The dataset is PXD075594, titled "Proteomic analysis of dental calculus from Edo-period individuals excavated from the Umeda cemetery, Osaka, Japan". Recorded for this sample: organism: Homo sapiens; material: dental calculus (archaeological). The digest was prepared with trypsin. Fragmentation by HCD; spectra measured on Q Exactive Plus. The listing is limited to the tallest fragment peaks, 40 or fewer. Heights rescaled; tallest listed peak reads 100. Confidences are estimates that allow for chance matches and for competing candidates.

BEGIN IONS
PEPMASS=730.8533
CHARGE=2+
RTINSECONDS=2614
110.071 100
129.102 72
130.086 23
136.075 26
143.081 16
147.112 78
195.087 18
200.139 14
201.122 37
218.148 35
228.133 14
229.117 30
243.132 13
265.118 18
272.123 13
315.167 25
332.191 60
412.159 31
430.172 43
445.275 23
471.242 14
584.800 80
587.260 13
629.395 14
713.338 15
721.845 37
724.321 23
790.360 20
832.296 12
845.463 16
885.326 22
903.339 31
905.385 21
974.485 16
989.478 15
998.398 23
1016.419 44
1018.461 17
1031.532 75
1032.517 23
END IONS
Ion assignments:
y1: 147.112
y2: 218.148
y3: 332.191
y4: 445.275
y6: 629.395
y8: 845.463
y10: 1031.532
y11++: 584.800
b3: 430.172
b7: 832.296
b8: 903.339
b9: 1016.419
y1-H2O: 129.102
y1-NH3: 130.086
y2-H2O: 200.139
y2-NH3: 201.122
y3-NH3: 315.167
b3-H2O: 412.159
b8-H2O: 885.326
a2: 265.118
prec-H2O++: 721.845
HG internal: 195.087
IN internal: 228.133
immonium H: 110.071
immonium Y: 136.075
Top hit: EYHGETDALINAK, very strong
PTMs: none; Calculated monoisotopic mass: 1459.6943 Da; Share of listed intensity explained: 78%; Backbone bonds with an ion: 9 of 12; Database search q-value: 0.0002; Order not shown by the fragments: E1-Y2, G4-E5, T6-D7